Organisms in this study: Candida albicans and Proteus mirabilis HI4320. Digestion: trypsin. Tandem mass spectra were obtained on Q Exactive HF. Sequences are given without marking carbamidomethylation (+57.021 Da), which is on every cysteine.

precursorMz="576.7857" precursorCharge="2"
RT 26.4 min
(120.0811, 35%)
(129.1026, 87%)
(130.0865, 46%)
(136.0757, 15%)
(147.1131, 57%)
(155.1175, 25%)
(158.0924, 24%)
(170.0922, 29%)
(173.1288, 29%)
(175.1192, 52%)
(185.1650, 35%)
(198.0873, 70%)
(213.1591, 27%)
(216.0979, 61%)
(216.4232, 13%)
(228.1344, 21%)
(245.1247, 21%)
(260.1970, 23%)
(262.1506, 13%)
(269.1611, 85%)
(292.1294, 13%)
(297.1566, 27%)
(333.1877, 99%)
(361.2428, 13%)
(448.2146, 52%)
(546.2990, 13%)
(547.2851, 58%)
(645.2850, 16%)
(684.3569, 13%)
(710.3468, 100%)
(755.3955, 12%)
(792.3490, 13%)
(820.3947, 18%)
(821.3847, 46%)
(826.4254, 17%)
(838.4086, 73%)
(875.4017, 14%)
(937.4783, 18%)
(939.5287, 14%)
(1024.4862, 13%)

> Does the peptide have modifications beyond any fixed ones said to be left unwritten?
Nope.

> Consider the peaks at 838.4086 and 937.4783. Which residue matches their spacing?
The residue mass of valine (V) is 99.0684, which matches the gap of 99.0697.

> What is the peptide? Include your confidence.
GGTVQYVDASR
Match probability: 0.99
Other possibilities: none found

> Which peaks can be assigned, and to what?
710.3468 y6
333.1877 y3
838.4086 y7
198.0873 b3-H2O
216.0979 b3
547.2851 y5
448.2146 y4
175.1192 y1
821.3847 y7-NH3
297.1566 b4-H2O
158.0924 y1-NH3
228.1344 internal VQ
245.1247 y2-NH3
937.4783 y8
820.3947 b8
136.0757 immonium Y
262.1506 y2
292.1294 internal QY

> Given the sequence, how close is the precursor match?
Using the theoretical m/z of 576.7858, one obtains an error of -0.2 ppm.

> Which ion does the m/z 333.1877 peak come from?
The peak at m/z 333.1877 belongs to y3, i.e. the last 3 residues (ASR), charge 1+.